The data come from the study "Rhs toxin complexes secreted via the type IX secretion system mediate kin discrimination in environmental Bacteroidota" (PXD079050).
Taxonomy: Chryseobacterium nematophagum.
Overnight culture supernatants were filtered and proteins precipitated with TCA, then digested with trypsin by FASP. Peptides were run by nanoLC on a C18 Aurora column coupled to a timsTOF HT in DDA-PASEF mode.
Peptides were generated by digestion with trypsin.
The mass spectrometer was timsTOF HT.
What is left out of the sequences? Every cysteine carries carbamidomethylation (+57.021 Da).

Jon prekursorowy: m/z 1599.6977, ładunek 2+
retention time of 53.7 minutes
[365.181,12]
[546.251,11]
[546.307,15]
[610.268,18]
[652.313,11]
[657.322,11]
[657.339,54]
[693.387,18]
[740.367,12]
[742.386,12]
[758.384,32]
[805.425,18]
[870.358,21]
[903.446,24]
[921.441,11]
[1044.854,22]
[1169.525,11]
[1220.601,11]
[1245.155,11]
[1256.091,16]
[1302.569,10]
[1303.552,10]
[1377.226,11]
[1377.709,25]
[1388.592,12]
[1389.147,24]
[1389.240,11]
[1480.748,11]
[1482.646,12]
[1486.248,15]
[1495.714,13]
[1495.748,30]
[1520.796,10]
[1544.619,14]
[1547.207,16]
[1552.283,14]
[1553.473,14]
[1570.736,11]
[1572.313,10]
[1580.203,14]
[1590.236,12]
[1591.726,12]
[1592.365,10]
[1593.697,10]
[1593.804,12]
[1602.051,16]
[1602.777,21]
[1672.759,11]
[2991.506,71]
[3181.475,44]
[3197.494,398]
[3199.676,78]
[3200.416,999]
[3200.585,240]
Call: VQMNAITYPAQGLEIYCTDCFGGNMGCK, 60%
Neutral mass: 3197.381 Da
Labelled peaks: 657.339 = b(6), 740.367 = b(7)-H2O, 758.384 = b(7), 870.358 = y(8), 903.446 = b(8)-H2O, 921.441 = b(8)